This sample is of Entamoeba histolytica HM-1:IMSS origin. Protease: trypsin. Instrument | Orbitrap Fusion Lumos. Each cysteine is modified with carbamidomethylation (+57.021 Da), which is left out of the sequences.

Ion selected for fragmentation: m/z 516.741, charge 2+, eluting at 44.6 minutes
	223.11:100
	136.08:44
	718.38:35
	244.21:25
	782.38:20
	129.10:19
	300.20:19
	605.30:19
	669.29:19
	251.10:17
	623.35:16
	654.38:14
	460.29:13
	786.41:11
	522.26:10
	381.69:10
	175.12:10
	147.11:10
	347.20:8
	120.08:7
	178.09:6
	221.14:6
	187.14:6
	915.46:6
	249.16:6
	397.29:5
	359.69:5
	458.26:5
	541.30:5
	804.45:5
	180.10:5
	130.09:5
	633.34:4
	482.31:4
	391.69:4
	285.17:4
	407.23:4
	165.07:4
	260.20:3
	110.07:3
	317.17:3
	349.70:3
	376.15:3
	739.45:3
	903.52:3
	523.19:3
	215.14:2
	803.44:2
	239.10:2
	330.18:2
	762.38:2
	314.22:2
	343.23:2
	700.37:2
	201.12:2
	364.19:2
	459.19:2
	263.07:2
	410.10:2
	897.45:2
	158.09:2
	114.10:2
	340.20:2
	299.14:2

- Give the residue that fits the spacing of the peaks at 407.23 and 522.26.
  Gap: 115.03 | Match: aspartate (D) | Residue mass: 115.03

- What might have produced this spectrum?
  SYLM[+15.9949]DM[+15.9949]LK
Match probability: 99%

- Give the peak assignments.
  - y1-H2O, 129.10
- y1-NH3, 130.09
- immonium Y, 136.08
- y1, 147.11
- a2, 223.11
- b2, 251.10
- y2, 260.20
- internal M[+15.9949]D, 263.07
- y3-CH4SO, 343.23
- y6-CH4SO^2+, 359.69
- b3, 364.19
- internal LM[+15.9949]D, 376.15
- y6^2+, 391.69
- y3, 407.23
- internal M[+15.9949]DM[+15.9949], 410.10
- y4-CH4SO, 458.26
- y4, 522.26
- internal LM[+15.9949]DM[+15.9949], 523.19
- y5-CH4SO, 605.30
- y5, 669.29
- y6-CH4SO, 718.38
- y6, 782.38